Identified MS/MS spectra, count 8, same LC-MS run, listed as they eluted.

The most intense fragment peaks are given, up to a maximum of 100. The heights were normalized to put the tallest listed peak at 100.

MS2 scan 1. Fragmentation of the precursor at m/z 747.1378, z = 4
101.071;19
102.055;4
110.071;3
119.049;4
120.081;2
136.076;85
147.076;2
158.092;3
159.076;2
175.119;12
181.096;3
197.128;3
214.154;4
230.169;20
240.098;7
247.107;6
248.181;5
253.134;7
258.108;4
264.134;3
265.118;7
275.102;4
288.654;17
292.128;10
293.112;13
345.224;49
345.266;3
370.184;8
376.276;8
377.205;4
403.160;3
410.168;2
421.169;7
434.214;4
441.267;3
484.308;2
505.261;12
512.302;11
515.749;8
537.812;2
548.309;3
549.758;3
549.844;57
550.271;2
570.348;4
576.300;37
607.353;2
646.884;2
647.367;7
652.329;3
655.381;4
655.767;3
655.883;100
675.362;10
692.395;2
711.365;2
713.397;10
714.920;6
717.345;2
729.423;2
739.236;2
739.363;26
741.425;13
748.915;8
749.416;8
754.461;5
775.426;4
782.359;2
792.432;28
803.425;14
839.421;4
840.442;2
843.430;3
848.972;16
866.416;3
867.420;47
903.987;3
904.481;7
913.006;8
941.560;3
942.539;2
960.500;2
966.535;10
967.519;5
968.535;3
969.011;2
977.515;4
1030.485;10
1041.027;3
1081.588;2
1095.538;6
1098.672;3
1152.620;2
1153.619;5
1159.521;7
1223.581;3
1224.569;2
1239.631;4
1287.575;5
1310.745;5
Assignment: (tmt)-M(ox)QAYQYEQISADPDK(tmt)PLADGIR as its M+2 isotope (confident)
Modified residues: a TMT 6/10/11-plex tag on the N-terminus, oxidation on M1 and a TMT 6/10/11-plex tag on K15
Source protein: Transcription elongation factor SPT6 (SUPT6H, A0A8V1AIS5)
Residues: 419-440
Precursor neutral mass: 2984.522 Da (M+2 peak)
Order not fixed by the main ion series: P16-D19, G20-I21
Marked peaks: 175.12: y1; 345.22: y3; 741.43: y7; 1098.67: y8; 549.84: y8^2; 607.35: y9^2; 655.88: y10^2; 713.40: y11^2; 748.92: y12^2; 792.43: y13^2; 848.97: y14^2; 913.01: y15^2; 977.52: y16^2; 377.21: b1; 505.26: b2; 576.30: b3; 739.36: b4; 867.42: b5; 1030.49: b6; 1159.52: b7; 1287.58: b8; 158.09: y1-NH3; 646.88: y10-H2O^2; 647.37: y10-NH3^2; 903.99: y15-H2O^2; 904.48: y15-NH3^2; 969.01: y16-NH3^2; 441.27: b2-CH4SO; 512.30: b3-CH4SO; 675.36: b4-CH4SO; 803.43: b5-CH4SO; 1223.58: b8-CH4SO; 548.31: a3; 711.37: a4; 839.42: a5; 159.08: int SA; 240.10: int EQ-H2O; 258.11: int EQ; 264.13: int YQ-CO; 265.12: int YE-CO; 275.10: int YE-H2O; 292.13: int YQ; 293.11: int YE; 403.16: int QYE-H2O; 421.17: int QYE; 101.07: immonium Q; 102.06: immonium E; 136.08: immonium Y; 230.17: tag ion; 749.42: y12^2 iso1

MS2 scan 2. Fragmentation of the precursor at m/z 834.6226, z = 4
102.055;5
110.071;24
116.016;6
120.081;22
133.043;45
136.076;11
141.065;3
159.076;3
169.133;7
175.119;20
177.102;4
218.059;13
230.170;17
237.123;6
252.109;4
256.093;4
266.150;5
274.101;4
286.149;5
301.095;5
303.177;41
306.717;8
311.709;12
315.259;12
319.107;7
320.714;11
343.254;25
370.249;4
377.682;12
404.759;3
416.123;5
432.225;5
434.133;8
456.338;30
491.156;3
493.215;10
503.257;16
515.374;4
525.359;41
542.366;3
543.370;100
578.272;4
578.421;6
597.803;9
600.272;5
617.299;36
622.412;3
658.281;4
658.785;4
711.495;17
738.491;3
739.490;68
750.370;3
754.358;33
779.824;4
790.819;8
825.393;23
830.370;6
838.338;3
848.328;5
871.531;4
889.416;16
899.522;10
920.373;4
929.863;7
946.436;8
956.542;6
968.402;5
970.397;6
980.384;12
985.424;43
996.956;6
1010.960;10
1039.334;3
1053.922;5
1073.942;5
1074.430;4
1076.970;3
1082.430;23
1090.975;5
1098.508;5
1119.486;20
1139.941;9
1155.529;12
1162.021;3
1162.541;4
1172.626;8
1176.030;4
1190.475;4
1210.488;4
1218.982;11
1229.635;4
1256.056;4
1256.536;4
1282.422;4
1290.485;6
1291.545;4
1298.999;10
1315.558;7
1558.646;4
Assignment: (tmt)-ILSPVC(cam)GTDGFTYDNEC(cam)GIC(cam)AHNAEQR with a sodium ion in place of a proton (+21.982 Da) (unlocalised) (fairly confident)
Source protein: Ovoinhibitor (SPINK5, P10184)
Residues: 224-250
Precursor neutral mass: 3334.461 Da
Marked peaks: 175.12: y1; 303.18: y2; 503.26: y4; 617.30: y5; 754.36: y6; 377.68: y6^2; 825.39: y7; 985.42: y8; 493.22: y8^2; 1098.51: y9; 1155.53: y10; 578.27: y10^2; 1315.56: y11; 658.28: y11^2; 1558.65: y13; 779.82: y13^2; 848.33: y14^2; 929.86: y15^2; 980.38: y16^2; 1053.92: y17^2; 1082.43: y18^2; 1139.94: y19^2; 1190.48: y20^2; 1218.98: y21^2; 1299.00: y22^2; 343.25: b1; 456.34: b2; 543.37: b3; 739.49: b5; 899.52: b6; 956.54: b7; 1172.63: b9; 1229.64: b10; 286.15: y2-NH3; 600.27: y5-NH3; 968.40: y8-NH3; 1290.49: y22-NH3^2; 525.36: b3-H2O; 622.41: b4-H2O; 315.26: a1; 515.37: a3; 711.50: a5; 871.53: a6; 830.37: p-NH3^4; 141.07: int GT-H2O; 159.08: int GT; 218.06: int C(cam)G; 252.11: int HN; 256.09: int GTD-H2O; 274.10: int GTD; 301.10: int C(cam)GT-H2O; 319.11: int C(cam)GT; 434.13: int C(cam)GTD; 102.06: immonium E; 110.07: immonium H; 120.08: immonium F; 133.04: immonium C(cam); 136.08: immonium Y; 230.17: tag ion; 658.79: y11^2 iso1

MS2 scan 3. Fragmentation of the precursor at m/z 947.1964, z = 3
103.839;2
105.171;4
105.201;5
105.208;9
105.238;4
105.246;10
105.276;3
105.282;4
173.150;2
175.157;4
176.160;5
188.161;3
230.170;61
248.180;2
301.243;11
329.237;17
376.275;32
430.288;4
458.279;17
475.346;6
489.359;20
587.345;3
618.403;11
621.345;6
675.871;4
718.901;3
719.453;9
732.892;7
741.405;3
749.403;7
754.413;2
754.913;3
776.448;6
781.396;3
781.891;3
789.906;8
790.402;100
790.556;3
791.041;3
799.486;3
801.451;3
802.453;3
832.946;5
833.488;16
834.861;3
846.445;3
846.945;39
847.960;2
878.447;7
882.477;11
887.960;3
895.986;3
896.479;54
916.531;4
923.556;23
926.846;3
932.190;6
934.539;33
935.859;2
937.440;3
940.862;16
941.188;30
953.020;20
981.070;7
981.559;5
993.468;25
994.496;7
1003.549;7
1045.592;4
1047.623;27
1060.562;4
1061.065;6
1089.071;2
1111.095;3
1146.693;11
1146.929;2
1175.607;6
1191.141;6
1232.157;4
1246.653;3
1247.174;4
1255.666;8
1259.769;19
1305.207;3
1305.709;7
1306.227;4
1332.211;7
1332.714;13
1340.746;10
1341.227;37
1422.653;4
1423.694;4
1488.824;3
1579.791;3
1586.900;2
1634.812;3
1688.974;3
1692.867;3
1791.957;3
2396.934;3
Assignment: (tmt)-VEYQEDK(tmt)NDLVITNTELK(tmt) as its M+1 isotope (confident)
Modified residues: a TMT 6/10/11-plex tag on the N-terminus, a TMT 6/10/11-plex tag on K7 and a TMT 6/10/11-plex tag on K18
Source protein: Adenylyl cyclase-associated protein (CAP2, A0A8V0YFL6)
Residues: 380-397
Precursor neutral mass: 2838.567 Da (M+1 peak)
Order not fixed by the main ion series: none
Marked peaks: 376.28: y1; 489.36: y2; 618.40: y3; 719.45: y4; 833.49: y5; 934.54: y6; 1047.62: y7; 1146.69: y8; 1259.77: y9; 1488.82: y11; 923.56: y12^2; 981.07: y13^2; 1045.59: y14^2; 1191.14: y16^2; 1255.67: y17^2; 329.24: b1; 458.28: b2; 621.35: b3; 749.40: b4; 878.45: b5; 993.47: b6; 675.87: b7^2; 732.89: b8^2; 1579.79: b9; 790.40: b9^2; 1692.87: b10; 846.95: b10^2; 1791.96: b11; 896.48: b11^2; 953.02: b12^2; 1003.55: b13^2; 1060.56: b14^2; 1111.10: b15^2; 1175.61: b16^2; 1232.16: b17^2; 916.53: y6-H2O; 1246.65: y17-H2O^2; 1247.17: y17-NH3^2; 1332.71: b7-H2O; 781.40: b9-H2O^2; 781.89: b9-NH3^2; 887.96: b11-NH3^2; 301.24: a1; 430.29: a2; 940.86: p-H2O^3; 941.19: p-NH3^3; 230.17: tag ion; 1061.07: b14^2 iso1

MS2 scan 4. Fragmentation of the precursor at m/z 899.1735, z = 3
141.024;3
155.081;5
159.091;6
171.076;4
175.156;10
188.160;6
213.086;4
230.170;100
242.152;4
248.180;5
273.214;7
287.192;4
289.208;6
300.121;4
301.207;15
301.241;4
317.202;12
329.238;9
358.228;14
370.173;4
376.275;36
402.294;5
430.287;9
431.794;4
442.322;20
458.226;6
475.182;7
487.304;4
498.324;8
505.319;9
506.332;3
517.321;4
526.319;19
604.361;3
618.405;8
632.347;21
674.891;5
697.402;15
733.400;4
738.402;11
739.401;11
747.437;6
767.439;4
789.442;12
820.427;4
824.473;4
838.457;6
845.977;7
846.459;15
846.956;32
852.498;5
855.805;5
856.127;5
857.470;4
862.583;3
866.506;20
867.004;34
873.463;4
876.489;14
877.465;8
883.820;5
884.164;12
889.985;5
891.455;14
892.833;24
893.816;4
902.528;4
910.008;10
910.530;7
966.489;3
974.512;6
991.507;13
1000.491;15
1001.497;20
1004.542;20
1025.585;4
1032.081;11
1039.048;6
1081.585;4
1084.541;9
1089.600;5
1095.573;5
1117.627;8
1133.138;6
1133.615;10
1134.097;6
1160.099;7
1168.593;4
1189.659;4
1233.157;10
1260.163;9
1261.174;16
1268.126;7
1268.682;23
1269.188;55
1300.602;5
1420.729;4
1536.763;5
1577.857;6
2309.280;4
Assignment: (tmt)-SISDTSALITQK(tmt)DEELEK(tmt) as its M+1 isotope (confident)
Modified residues: a TMT 6/10/11-plex tag on the N-terminus, a TMT 6/10/11-plex tag on K12 and a TMT 6/10/11-plex tag on K18
Source protein: CAP-Gly domain-containing linker protein 1 (CLIP1, O42184)
Residues: 1225-1242
Precursor neutral mass: 2694.499 Da (M+1 peak)
Order not fixed by the main ion series: T10-Q11
Marked peaks: 376.28: y1; 505.32: y2; 618.41: y3; 747.44: y4; 876.49: y5; 991.51: y6; 674.89: y7^2; 1577.86: y9; 789.44: y9^2; 845.98: y10^2; 902.53: y11^2; 1032.08: y14^2; 1089.60: y15^2; 1133.14: y16^2; 1189.66: y17^2; 317.20: b1; 430.29: b2; 517.32: b3; 632.35: b4; 733.40: b5; 820.43: b6; 891.46: b7; 1004.54: b8; 1117.63: b9; 852.50: b12^2; 910.01: b13^2; 1039.05: b15^2; 1160.10: b17^2; 487.30: y2-H2O; 873.46: b7-H2O; 289.21: a1; 402.29: a2; 892.83: p-H2O^3; 230.17: tag ion

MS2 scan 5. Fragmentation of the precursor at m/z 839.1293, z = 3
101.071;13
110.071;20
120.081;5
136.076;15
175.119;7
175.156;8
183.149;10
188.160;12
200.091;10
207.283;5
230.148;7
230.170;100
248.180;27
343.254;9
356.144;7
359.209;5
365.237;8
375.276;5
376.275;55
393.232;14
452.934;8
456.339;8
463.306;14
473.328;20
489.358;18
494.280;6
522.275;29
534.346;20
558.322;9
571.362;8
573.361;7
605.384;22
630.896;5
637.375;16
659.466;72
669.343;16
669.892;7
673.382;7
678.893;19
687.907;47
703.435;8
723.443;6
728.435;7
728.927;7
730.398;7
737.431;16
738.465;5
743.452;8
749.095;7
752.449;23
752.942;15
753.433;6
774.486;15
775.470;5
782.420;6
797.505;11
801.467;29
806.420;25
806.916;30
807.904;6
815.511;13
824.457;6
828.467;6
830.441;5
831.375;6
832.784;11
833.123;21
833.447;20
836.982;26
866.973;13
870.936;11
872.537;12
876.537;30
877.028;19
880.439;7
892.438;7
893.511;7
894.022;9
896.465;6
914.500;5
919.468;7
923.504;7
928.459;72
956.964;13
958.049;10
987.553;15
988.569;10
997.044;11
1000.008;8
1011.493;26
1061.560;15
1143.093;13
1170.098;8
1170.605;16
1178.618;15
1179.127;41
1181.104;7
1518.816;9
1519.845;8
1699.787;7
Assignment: (tmt)-YEFLNDENK(tmt)EN(deam)GIIK(tmt) as its M+1 isotope (fairly confident)
Modified residues: a TMT 6/10/11-plex tag on the N-terminus, a TMT 6/10/11-plex tag on K9, deamidation on N11 and a TMT 6/10/11-plex tag on K15
Source protein: Bromodomain adjacent to zinc finger domain protein 1A (BAZ1A, A0A8V0XR86)
Residues: 1019-1033
Precursor neutral mass: 2514.366 Da (M+1 peak)
Order not fixed by the main ion series: none
Marked peaks: 376.28: y1; 489.36: y2; 659.47: y4; 774.49: y5; 630.90: y7^2; 687.91: y8^2; 752.45: y9^2; 866.97: y11^2; 923.50: y12^2; 997.04: y13^2; 1061.56: y14^2; 393.23: b1; 522.28: b2; 669.34: b3; 782.42: b4; 896.47: b5; 1011.49: b6; 806.42: b9^2; 870.94: b10^2; 928.46: b11^2; 956.96: b12^2; 914.50: y12-H2O^2; 365.24: a1; 494.28: a2; 832.78: p-H2O^3; 833.12: p-NH3^3; 120.08: immonium F; 136.08: immonium Y; 230.17: tag ion; 806.92: b9^2 iso1

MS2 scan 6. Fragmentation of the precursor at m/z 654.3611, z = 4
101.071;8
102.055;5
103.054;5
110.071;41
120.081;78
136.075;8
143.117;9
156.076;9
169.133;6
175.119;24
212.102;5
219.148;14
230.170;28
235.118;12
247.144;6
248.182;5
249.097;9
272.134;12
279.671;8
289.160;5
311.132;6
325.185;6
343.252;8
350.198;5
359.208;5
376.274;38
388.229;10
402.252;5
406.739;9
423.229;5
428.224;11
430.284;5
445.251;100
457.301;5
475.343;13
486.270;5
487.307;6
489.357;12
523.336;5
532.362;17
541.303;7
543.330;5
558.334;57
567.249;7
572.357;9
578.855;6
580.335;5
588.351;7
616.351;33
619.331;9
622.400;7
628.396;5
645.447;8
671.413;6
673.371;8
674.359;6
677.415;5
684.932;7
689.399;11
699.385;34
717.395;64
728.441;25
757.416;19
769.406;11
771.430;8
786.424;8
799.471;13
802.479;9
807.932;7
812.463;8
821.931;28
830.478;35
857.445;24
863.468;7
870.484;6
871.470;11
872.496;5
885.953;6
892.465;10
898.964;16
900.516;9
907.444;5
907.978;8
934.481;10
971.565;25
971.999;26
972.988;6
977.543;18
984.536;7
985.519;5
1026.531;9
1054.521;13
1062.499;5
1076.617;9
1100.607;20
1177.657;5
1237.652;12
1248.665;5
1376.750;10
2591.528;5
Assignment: (tmt)-ISGETIFVTAQHEATAGIIGVNR as its M+1 isotope (confident)
Modified residues: a TMT 6/10/11-plex tag on the N-terminus
Precursor neutral mass: 2613.415 Da (M+1 peak)
Order not fixed by the main ion series: A10-Q11
Marked peaks: 175.12: y1; 289.16: y2; 388.23: y3; 445.25: y4; 558.33: y5; 279.67: y5^2; 671.41: y6; 728.44: y7; 799.47: y8; 900.52: y9; 971.57: y10; 1100.61: y11; 1237.65: y12; 619.33: y12^2; 769.41: y15^2; 892.47: y17^2; 343.25: b1; 430.28: b2; 487.31: b3; 616.35: b4; 717.40: b5; 830.48: b6; 977.54: b7; 1076.62: b8; 1177.66: b9; 1376.75: b11; 757.42: b12^2; 821.93: b13^2; 857.45: b14^2; 907.98: b15^2; 972.00: b17^2; 272.13: y2-NH3; 428.22: y4-NH3; 541.30: y5-NH3; 674.36: y13-H2O^2; 699.39: b5-H2O; 812.46: b6-H2O; 898.96: b15-H2O^2; 934.48: b16-H2O^2; 588.35: a4; 689.40: a5; 802.48: a6; 219.15: int FV-CO; 247.14: int FV; 101.07: immonium Q; 102.06: immonium E; 110.07: immonium H; 120.08: immonium F; 230.17: tag ion

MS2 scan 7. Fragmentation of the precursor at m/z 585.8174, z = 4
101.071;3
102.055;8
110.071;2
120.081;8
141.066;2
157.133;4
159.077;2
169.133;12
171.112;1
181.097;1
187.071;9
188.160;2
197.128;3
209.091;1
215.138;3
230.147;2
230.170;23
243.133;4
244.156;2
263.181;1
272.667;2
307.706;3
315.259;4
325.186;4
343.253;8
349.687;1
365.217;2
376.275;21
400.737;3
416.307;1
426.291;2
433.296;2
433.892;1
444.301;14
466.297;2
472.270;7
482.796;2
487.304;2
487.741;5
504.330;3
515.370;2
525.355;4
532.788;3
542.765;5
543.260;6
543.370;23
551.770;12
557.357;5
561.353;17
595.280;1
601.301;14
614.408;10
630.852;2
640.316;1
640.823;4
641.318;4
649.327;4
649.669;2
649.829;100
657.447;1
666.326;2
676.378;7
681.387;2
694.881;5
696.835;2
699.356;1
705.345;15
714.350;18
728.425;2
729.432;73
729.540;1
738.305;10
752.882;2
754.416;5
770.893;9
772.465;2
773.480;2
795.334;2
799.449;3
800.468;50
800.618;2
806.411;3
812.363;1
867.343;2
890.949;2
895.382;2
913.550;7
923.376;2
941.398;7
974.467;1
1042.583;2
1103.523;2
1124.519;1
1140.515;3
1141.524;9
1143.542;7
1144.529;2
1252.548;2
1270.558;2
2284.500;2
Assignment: (tmt)-LTVADALEPVQFEDGQK(tmt) with a sodium ion in place of a proton (+21.982 Da); the site is not settled (fairly confident)
Source protein: cAMP-dependent protein kinase type I-alpha regulatory subunit (PRKAR1A, Q5ZM91)
Residues: 266-282
Precursor neutral mass: 2339.240 Da
Marked peaks: 376.28: y1; 504.33: y2; 561.35: y3; 676.38: y4; 974.47: y6; 487.74: y6^2; 551.77: y7^2; 601.30: y8^2; 649.83: y9^2; 714.35: y10^2; 770.89: y11^2; 806.41: y12^2; 343.25: b1; 444.30: b2; 543.37: b3; 614.41: b4; 729.43: b5; 800.47: b6; 913.55: b7; 1042.58: b8; 487.30: y2-NH3; 244.16: y2-NH3^2; 272.67: y3-NH3^2; 542.77: y7-H2O^2; 543.26: y7-NH3^2; 640.82: y9-H2O^2; 641.32: y9-NH3^2; 705.35: y10-H2O^2; 426.29: b2-H2O; 525.36: b3-H2O; 315.26: a1; 416.31: a2; 515.37: a3; 159.08: int AD-CO; 169.13: int PV-CO; 171.11: int VA; 187.07: int AD; 197.13: int PV; 215.14: int LE-CO; 243.13: int LE; 325.19: int PVQ; 738.31: int PVQFE(na)D; 101.07: immonium Q; 102.06: immonium E; 120.08: immonium F; 230.17: tag ion

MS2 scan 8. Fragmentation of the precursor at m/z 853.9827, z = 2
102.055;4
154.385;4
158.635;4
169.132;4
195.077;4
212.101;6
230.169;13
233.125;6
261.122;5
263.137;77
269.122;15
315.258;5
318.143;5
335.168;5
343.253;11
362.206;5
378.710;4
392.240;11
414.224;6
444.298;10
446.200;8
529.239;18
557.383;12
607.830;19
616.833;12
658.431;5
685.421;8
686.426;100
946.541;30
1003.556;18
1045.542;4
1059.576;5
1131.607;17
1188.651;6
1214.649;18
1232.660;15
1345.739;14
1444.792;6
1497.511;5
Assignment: (tmt)-LTLEPYGQTIVPF (confident)
Modified residues: a TMT 6/10/11-plex tag on the N-terminus
Source protein: ATP binding cassette subfamily A member 3 (ABCA3, A0A8V0Z1U4)
Residues: 987-999
Precursor neutral mass: 1705.951 Da
Order not fixed by the main ion series: P5-Y6, P12-F13
Marked peaks: 263.14: y2; 362.21: y3; 343.25: b1; 444.30: b2; 557.38: b3; 686.43: b4; 946.54: b6; 1003.56: b7; 1131.61: b8; 1232.66: b9; 1345.74: b10; 1444.79: b11; 1214.65: b9-H2O; 315.26: a1; 658.43: a4; 233.13: int PY-CO; 261.12: int PY; 318.14: int PYG; 446.20: int PYGQ; 102.06: immonium E; 230.17: tag ion

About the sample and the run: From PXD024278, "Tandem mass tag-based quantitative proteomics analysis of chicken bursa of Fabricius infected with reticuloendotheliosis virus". Material from Gallus gallus was analysed. The sample: strain: specific-pathogen-free chicken; material: bursa of Fabricius; fraction: 8. The proteins had been digested by trypsin. The instrument was Q Exactive Plus, and the fragmentation method was HCD.